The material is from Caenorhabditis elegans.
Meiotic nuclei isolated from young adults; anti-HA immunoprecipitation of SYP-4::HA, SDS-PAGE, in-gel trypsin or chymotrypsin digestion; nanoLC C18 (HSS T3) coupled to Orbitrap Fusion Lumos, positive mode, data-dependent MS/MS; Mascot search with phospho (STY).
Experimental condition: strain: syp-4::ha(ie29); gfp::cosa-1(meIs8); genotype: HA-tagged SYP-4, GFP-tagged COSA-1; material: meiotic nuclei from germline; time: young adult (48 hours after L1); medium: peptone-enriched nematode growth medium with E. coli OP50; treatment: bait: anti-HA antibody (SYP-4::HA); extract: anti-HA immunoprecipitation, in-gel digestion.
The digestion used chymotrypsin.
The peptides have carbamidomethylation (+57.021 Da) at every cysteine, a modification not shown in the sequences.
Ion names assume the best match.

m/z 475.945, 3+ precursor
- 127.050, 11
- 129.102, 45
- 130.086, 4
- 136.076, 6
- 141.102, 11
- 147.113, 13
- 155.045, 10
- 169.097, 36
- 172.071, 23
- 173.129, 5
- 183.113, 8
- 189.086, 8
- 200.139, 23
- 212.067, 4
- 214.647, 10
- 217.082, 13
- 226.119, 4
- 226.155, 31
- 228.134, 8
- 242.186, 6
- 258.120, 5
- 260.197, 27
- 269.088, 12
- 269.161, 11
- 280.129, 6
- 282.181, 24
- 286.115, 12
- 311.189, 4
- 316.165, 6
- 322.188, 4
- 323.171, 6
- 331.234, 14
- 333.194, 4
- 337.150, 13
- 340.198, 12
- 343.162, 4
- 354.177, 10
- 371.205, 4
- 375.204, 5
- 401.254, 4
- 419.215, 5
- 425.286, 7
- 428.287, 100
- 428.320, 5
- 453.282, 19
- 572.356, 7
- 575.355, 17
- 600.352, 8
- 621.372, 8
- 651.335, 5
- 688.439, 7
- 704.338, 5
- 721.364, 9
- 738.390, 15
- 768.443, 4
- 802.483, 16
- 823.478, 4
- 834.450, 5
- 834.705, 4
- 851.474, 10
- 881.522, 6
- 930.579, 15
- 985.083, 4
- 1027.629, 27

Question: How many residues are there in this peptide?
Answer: 13 residues in total.

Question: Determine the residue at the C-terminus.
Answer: Lysine (K)

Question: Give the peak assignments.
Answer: 129.102 is y1-H2O, 130.086 is y1-NH3, 141.102 is internal-PA-CO, 147.113 is y1, 155.045 is b2-NH3, 169.097 is internal-PA, 172.071 is b2, 200.139 is internal-NI-CO, 214.647 is y4 2+, 226.155 is internal-PK, 228.134 is internal-NI, 242.186 is y2-H2O, 258.120 is a3, 260.197 is y2, 269.088 is b3-NH3, 282.181 is internal-PAL, 286.115 is b3, 316.165 is internal-FPA, 331.234 is y3, 340.198 is internal-PKN, 375.204 is internal-NLF, 428.287 is y4, 453.282 is internal-NIPK, 575.355 is y5, 600.352 is internal-PKNLF, 688.439 is y6, 721.364 is b7-NH3, 738.390 is b7, 802.483 is y7, 823.478 is a8, 834.450 is b8-NH3, 851.474 is b8, 930.579 is y8, 1027.629 is y9

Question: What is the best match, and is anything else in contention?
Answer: GNNIPKNLFPALK
Est. probability: 99%

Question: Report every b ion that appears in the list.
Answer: b2, b3, b7 and b8.

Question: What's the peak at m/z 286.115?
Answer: The m/z 286.115 peak is b3, meaning the first 3 residues (GNN), charge 1+.